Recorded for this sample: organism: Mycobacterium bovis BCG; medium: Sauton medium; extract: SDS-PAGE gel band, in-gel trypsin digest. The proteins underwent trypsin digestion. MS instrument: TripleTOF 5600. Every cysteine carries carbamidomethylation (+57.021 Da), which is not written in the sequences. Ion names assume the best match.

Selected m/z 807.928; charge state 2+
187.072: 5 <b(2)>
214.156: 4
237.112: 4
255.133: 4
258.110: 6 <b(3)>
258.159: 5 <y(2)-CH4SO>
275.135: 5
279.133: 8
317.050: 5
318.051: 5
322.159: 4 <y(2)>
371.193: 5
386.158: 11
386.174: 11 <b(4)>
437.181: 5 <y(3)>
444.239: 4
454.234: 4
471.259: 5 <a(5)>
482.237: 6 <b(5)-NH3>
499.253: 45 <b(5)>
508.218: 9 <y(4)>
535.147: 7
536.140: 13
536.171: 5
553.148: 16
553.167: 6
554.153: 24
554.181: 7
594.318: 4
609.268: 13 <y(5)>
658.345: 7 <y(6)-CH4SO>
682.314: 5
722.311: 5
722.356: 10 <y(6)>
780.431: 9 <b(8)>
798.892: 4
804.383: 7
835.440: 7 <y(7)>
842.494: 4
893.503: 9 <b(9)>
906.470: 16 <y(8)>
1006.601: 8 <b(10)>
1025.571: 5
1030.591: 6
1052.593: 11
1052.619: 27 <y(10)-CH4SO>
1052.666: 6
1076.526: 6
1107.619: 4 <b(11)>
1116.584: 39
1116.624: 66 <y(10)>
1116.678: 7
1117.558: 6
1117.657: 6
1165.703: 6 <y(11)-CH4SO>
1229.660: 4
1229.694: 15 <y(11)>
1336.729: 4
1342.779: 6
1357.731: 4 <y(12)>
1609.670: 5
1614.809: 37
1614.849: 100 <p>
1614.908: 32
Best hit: DAAQLPLALLTADM[+15.9949]R
Probability correct: 99%
Next best: none close
Chemical formula: C69H119N19O23S | Explained intensity: 54% | Bonds covered: 11 of 14 | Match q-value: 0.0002